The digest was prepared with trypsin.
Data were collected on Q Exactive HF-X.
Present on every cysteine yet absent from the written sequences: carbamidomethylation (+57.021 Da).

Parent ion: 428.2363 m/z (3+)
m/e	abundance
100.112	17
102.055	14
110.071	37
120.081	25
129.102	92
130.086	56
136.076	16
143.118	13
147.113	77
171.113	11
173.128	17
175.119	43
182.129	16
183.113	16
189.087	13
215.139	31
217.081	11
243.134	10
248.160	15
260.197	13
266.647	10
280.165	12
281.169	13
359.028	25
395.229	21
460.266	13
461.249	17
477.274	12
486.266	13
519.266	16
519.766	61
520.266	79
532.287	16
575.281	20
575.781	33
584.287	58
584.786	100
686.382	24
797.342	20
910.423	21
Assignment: ISEGSHDIALIK (90%)
Modifications: none; Formula: C56H95N15O19; Calculated mass: 1281.6929 Da; Precursor error: -4.5 ppm; Explained intensity: 32%; Backbone bonds with an ion: 4 of 11; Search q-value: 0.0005; Residues the ladder does not order: I1-E3, G4-A9
Identified fragments: immonium E 102.06; immonium H 110.07; y1-H2O+ 129.10; y1-NH3+ 130.09; y1+ 147.11; a2+ 173.13; b2-H2O+ 183.11; y2+ 260.20; y9++ 477.27; b9+ 910.42